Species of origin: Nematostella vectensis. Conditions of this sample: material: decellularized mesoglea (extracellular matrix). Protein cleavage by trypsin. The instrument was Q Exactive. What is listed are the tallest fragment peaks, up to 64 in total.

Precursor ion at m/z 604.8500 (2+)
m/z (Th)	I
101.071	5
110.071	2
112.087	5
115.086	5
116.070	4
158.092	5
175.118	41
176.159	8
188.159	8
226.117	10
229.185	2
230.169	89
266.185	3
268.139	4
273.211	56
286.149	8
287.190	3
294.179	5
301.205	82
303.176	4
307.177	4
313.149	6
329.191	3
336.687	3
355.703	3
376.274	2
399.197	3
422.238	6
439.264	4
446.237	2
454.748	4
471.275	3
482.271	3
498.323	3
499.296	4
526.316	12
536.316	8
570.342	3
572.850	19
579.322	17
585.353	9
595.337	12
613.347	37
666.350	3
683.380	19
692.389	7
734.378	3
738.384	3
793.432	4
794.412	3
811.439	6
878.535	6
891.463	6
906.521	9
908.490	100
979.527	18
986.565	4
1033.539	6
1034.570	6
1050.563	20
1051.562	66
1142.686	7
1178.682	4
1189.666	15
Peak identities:
m/z 175.118: y1 +R
m/z 303.176: y2 +Q
m/z 499.296: y4 +PV
m/z 683.380: y6 +SP
m/z 811.439: y7 +Q
m/z 908.490: y8 +P
m/z 454.748: y8(2+)
m/z 301.205: b1 +(tmt)-A
m/z 526.316: b3 +PQ
m/z 613.347: b4 +S
m/z 906.521: b7 +PPV
m/z 1034.570: b8 +Q
m/z 158.092: y1-17
m/z 286.149: y2-17
m/z 482.271: y4-17
m/z 579.322: y5-17
m/z 666.350: y6-17
m/z 793.432: y7-18
m/z 794.412: y7-17
m/z 891.463: y8-17
m/z 446.237: y8-17(2+)
m/z 595.337: b4-18
m/z 692.389: b5-18
m/z 273.211: a1
m/z 498.323: a3
m/z 585.353: a4
m/z 226.117: internal PQ
m/z 294.179: internal PPV
m/z 313.149: internal PQS
m/z 422.238: internal PPVQ
m/z 101.071: immonium Q
m/z 112.087: immonium R-17
m/z 230.169: intact tag
First choice: (tmt)-APQSPPVQR - very high, 99%
PTMs: a TMT 6/10/11-plex tag on the N-terminus
Precursor mass error: -1.8 ppm
Matched intensity: 70%
From protein: Lethal giant larvae homologue 2 domain-containing protein (NEMVEDRAFT_v1g85009, A7RKR7)
Species: Nematostella vectensis
Precursor neutral mass: 1207.685 Da
Specificity: one end was not made by the enzyme